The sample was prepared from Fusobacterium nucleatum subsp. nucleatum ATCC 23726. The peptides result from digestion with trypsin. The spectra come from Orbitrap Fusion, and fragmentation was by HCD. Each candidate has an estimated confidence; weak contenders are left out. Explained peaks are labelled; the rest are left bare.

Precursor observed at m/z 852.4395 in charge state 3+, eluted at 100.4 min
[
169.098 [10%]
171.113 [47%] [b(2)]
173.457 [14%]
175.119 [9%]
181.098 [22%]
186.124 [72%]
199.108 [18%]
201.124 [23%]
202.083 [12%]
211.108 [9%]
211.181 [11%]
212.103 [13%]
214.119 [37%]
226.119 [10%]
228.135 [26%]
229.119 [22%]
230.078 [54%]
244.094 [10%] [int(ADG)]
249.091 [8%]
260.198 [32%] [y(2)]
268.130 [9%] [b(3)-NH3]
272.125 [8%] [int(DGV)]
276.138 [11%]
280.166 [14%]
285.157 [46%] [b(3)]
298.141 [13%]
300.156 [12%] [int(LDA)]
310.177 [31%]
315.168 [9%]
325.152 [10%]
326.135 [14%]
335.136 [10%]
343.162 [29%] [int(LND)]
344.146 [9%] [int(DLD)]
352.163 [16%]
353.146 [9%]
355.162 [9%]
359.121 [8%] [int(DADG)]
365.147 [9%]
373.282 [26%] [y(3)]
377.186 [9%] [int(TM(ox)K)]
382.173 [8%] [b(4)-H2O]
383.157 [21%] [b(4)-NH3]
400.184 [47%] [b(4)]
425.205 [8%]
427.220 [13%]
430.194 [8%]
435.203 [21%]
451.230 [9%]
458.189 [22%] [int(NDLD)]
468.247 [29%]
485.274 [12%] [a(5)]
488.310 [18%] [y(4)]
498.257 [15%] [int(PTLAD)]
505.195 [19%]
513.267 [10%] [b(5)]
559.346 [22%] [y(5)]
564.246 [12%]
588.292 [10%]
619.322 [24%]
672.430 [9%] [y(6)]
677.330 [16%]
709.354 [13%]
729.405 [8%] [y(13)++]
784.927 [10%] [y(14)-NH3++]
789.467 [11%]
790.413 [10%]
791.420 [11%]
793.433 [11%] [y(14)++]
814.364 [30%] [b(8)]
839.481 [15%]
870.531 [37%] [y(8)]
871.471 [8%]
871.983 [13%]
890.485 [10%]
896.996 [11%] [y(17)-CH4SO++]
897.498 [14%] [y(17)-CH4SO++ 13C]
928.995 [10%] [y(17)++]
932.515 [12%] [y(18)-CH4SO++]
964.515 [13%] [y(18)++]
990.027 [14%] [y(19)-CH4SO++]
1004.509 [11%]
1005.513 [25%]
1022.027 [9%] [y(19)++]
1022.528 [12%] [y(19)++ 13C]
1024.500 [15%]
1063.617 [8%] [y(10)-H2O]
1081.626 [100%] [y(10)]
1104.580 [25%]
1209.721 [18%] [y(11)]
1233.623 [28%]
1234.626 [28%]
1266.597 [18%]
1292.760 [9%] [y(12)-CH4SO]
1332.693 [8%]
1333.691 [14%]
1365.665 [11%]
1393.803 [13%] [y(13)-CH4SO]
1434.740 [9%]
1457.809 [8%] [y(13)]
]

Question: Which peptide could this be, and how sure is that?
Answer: GLNDLDADGVQTM(ox)KPNPTLADLLK, confident
Apparently also in the isolation window: GNPTVEVDVILEC(cam)GAK, 2+, precursor 850.93. Ions: 435.203: y(4), 564.246: y(5), 677.330: y(6), 790.413: y(7), 1004.509: y(9)